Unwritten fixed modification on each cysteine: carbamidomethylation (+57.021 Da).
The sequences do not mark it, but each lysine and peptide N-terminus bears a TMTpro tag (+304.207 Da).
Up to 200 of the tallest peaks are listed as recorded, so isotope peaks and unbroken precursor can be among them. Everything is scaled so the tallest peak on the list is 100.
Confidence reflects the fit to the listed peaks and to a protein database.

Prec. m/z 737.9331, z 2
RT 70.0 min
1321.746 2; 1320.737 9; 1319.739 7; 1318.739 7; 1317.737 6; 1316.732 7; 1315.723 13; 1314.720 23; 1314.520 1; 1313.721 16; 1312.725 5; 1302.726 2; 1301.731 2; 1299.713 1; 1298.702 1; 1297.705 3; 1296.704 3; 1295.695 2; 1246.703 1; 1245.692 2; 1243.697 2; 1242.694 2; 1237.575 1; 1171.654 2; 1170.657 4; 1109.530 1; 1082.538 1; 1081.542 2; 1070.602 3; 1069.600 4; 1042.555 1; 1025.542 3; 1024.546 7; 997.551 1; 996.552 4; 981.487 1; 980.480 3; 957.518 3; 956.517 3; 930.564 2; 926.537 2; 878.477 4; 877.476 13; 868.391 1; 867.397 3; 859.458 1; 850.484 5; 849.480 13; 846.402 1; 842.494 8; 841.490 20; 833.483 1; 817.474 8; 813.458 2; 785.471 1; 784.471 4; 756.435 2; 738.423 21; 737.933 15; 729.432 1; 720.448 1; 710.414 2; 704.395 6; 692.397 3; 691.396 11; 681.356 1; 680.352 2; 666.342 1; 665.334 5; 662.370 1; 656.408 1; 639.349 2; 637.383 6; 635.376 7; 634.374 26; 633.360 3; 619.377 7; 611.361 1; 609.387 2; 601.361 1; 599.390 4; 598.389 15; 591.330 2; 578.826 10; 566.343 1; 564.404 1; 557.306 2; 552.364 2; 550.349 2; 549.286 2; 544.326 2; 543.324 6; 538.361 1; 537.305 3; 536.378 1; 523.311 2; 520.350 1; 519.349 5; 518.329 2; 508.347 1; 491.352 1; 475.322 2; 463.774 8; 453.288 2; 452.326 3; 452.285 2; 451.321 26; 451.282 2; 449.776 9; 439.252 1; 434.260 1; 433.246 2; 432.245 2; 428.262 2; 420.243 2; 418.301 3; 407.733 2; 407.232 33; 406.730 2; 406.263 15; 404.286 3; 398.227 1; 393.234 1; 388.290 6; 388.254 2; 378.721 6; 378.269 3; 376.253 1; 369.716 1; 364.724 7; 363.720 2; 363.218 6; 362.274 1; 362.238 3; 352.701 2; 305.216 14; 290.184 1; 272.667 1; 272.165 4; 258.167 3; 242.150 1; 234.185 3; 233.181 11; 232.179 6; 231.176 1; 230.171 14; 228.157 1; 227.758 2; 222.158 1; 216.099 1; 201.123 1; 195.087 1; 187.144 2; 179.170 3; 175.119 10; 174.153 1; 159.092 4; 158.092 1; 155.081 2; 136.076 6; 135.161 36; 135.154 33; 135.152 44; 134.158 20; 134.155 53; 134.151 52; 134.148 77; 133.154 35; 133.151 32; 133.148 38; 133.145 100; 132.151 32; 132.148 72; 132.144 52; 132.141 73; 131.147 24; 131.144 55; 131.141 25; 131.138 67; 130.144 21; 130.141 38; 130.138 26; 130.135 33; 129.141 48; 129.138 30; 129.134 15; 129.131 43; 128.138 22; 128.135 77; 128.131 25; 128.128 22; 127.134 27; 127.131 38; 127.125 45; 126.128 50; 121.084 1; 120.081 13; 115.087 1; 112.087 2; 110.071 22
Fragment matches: y1 +K = 451.32, y2 +F = 598.39, y3 +W = 784.47, y4 +G = 841.49, y5 +D = 956.52, y6 +L = 1069.60, b1 +T = 406.26, b2 +L = 519.35, b3 +D = 634.37, b4 +G = 691.40, b5 +W = 877.48, b6 +F = 1024.55, b5-H2O = 859.46, a1 = 378.27, a2 = 491.35, a5 = 849.48, a6 = 996.55, p 2+ = 737.93, imm F = 120.08, imm W = 159.09, whole tag = 305.22, tag reporter = 126.13, tag reporter = 127.13, tag reporter = 127.13, tag reporter = 127.13, tag reporter = 128.13, tag reporter = 128.13, tag reporter = 128.14, tag reporter = 128.14, tag reporter = 129.13, tag reporter = 129.13, tag reporter = 129.14, tag reporter = 129.14, tag reporter = 130.14, tag reporter = 130.14, tag reporter = 130.14, tag reporter = 130.14, tag reporter = 131.14, tag reporter = 131.14, tag reporter = 131.14, tag reporter = 131.15, tag reporter = 132.14, tag reporter = 132.14, tag reporter = 132.15, tag reporter = 132.15, tag reporter = 133.15, tag reporter = 133.15, tag reporter = 133.15, tag reporter = 133.15, tag reporter = 134.15, tag reporter = 134.15, tag reporter = 134.16, tag reporter = 134.16, tag reporter = 135.15, tag reporter = 135.15, tag reporter = 135.16, imm F isotope = 121.08, y1 isotope = 452.33, b2 isotope = 520.35, y2 isotope = 599.39, b3 isotope = 635.38, b4 isotope = 692.40, y3 isotope = 785.47, y4 isotope = 842.49, a5 isotope = 850.48, b5 isotope = 878.48, y5 isotope = 957.52, a6 isotope = 997.55, b6 isotope = 1025.54, y6 isotope = 1070.60
Call: TLDGWFK (prob. 0.99)
Mods: only the fixed ones
Molecular formula: C58[13C]14H109N11[15N]4O17
Theoretical neutral mass: 1473.8477 Da
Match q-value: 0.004
Protein match: Malonate--CoA ligase ACSF3, mitochondrial (ACSF3, Q4G176)
Species: Homo sapiens
Precursor neutral mass: 1473.852 Da
Specificity: one end was not made by the enzyme

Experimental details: Species sampled: Homo sapiens. Conditions of this sample: material: cells. The digesting enzyme was trypsin. MS2 fragmentation method: HCD.